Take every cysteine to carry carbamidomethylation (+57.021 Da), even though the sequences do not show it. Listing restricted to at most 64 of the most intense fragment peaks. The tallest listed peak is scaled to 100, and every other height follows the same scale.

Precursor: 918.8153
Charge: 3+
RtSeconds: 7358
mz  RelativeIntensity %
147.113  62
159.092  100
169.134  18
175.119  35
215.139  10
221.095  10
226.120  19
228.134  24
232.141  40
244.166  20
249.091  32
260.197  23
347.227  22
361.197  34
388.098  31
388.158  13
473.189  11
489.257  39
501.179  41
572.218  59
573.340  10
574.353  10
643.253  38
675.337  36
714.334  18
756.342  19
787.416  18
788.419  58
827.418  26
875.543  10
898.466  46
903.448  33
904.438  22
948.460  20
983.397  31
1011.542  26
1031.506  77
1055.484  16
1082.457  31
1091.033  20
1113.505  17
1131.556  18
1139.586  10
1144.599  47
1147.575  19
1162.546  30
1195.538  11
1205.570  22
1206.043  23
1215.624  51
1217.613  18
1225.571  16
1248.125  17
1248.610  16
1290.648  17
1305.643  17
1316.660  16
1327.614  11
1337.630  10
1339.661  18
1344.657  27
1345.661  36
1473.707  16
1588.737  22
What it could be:
  (ac)-ASREEVLALQAEVAQREEELNSLK, 99%
Modified residues: acetylation on the N-terminus
Monoisotopic mass: 2753.4196 Da
Error: +1.6 ppm
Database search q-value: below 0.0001
Taxon: Homo sapiens
Order not shown by the fragments: A1-V6, A11-E12, A14-E19
Peak assignments:
mz,ion
147.113,y1
898.466,b8
827.418,b7
1011.542,b9
260.197,y2
347.227,y3
1091.033,b19 2+
1147.575,b20 2+
1339.661,b12
714.334,b6
1248.125,b22 2+
1316.660,y11
1139.586,b10
574.353,y5

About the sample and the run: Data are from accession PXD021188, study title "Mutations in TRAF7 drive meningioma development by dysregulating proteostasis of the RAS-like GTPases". The sample comes from Homo sapiens. The proteins underwent trypsin digestion. The mass spectrometer used for acquisition was Q Exactive HF.